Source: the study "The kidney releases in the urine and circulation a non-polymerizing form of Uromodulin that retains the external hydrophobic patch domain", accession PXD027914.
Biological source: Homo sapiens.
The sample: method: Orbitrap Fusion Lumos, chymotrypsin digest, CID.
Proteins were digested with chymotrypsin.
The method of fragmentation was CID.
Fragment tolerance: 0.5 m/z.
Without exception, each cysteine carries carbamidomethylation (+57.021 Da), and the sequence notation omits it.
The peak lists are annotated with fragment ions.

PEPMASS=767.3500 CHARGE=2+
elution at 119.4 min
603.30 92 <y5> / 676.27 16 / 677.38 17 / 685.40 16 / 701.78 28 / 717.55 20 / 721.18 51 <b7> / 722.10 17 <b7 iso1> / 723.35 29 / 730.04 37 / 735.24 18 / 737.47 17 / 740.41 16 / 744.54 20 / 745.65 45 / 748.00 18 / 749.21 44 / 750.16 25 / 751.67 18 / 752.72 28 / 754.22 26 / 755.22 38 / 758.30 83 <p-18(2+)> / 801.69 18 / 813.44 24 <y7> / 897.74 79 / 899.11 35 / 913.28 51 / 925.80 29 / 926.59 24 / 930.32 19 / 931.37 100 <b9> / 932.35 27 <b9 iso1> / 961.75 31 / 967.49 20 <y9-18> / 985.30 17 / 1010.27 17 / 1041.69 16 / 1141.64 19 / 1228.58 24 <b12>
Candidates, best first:
#1 TCEASGDPIPSITW (0.90)
Mods: only the fixed ones
Theoretical neutral mass: 1532.6817 Da
Precursor mass error: +2.4 ppm
Share of listed intensity explained: 34%
Bonds covered: 3 of 13
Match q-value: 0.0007
From protein: Neural cell adhesion molecule 1 (NCAM1, P13591)
Neutral mass: 1532.685 Da
Order taken from the database: T1-D7, P8-I9, P10-I12, T13-W14